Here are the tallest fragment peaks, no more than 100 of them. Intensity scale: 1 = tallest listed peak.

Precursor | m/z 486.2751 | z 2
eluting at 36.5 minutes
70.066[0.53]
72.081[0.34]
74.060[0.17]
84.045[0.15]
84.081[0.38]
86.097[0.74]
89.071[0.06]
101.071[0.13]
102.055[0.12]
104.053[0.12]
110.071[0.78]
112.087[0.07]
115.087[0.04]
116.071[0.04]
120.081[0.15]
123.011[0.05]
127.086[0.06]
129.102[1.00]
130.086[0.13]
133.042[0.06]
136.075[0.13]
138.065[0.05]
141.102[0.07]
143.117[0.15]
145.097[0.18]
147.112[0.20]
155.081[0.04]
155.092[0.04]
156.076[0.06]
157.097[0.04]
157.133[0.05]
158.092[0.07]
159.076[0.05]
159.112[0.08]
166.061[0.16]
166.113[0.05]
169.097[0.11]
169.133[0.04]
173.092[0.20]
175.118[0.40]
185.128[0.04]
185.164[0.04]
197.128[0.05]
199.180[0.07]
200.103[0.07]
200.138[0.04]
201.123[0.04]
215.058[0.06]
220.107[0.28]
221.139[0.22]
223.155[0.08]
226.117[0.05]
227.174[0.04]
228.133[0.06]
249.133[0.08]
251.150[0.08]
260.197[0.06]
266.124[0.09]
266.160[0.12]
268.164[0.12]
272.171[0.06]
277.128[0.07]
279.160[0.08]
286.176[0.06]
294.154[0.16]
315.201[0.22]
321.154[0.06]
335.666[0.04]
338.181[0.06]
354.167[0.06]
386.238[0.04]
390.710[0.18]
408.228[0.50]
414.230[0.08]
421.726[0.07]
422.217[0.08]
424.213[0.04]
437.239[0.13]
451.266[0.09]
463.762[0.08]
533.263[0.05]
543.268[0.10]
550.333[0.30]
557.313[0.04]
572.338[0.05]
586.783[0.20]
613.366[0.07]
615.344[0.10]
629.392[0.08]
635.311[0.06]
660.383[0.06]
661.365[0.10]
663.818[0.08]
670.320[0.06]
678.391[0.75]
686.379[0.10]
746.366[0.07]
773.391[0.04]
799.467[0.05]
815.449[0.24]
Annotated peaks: {"imm V": 72.081, "imm Q-NH3": 84.045, "imm L/I": 86.097, "imm Q": 101.071, "imm H": 110.071, "imm R-NH3": 112.087, "a_1": 129.102, "imm Y": 136.075, "b_1": 157.097, "y_1-NH3": 158.092, "y_1": 175.118, "QV-CO internal": 200.138, "QV internal": 228.133, "HQ internal": 266.124, "a_2": 266.160, "b_2": 294.154, "y_2-NH3": 321.154, "y_2": 338.181, "y_6^2": 408.228, "b_3": 422.217, "y_3": 451.266, "y_4": 550.333, "y_5-NH3": 661.365, "y_5": 678.391, "y_6": 815.449}
Best match: (cam)-VHQVLYR
Posterior probability: 0.85
Other possibilities: -
Error: +0.8 ppm; Cleavages seen: 6 of 6; Organism: Mus musculus; Measured neutral mass: 970.536 Da; Order not fixed by the main ion series: none

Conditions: Sample origin: Mus musculus. Recorded for this sample: genotype: wild type. The protease here was trypsin. Acquired on Q Exactive Plus with HCD.